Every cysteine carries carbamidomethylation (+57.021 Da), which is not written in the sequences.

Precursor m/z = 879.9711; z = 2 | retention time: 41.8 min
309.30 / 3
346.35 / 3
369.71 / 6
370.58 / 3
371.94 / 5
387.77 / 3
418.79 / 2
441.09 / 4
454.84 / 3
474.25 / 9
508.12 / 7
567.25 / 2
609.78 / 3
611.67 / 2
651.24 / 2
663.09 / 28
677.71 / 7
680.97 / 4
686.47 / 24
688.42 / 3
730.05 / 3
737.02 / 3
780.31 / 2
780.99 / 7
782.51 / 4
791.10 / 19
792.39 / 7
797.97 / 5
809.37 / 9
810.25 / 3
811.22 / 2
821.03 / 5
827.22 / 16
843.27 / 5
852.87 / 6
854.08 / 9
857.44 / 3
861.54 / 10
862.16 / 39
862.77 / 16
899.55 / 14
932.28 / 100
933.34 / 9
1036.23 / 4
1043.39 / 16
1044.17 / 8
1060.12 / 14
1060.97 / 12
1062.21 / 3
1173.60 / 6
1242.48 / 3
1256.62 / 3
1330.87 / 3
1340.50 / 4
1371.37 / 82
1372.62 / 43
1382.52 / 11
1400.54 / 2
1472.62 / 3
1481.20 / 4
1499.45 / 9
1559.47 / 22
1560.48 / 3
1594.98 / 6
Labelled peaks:
m/z 474.25: y4
m/z 932.28: y8
m/z 1060.12: y9
m/z 1173.60: y10
m/z 1371.37: y12
m/z 686.47: y12^2+
m/z 1472.62: y13
m/z 1559.47: y14
m/z 780.31: y14^2+
m/z 387.77: b4
m/z 827.22: b8
m/z 1400.54: b13
m/z 1499.45: b14
m/z 809.37: b8-H2O
m/z 1382.52: b13-H2O
m/z 1043.39: y9-NH3 or a10
m/z 933.34: y8 isotope
m/z 1560.48: y14 isotope
Proposed peptide: AQSTPTLQPFDVDVLK
Certainty: near certain
Mass error: +4.4 ppm | Bonds covered: 9 of 15 | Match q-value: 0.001 | Protein: BREX system P-loop protein BrxC (C8U37_11465, A0A2T5IHR1) | Residues: 470-485 | Observed mass: 1757.928 Da

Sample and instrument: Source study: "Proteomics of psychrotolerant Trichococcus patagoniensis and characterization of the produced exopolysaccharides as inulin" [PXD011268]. Sample species: Trichococcus patagoniensis. Cells lysed by French press; 40 µg protein run briefly on SDS gel, Coomassie stained, reduced and carbamidomethylated, cut into 4 slices, in-gel trypsin digestion; nanoLC–LTQ-Orbitrap XL MS/MS. The sample: strain: DSM 18806T; material: cells; treatment: growth at 0 °C; extract: French press lysate, in-gel tryptic digest; fraction: gel slice a. Proteins were proteolysed with trypsin. Ion dissociation was performed by CID. The fragment scans are low resolution (about ±0.5 m/z).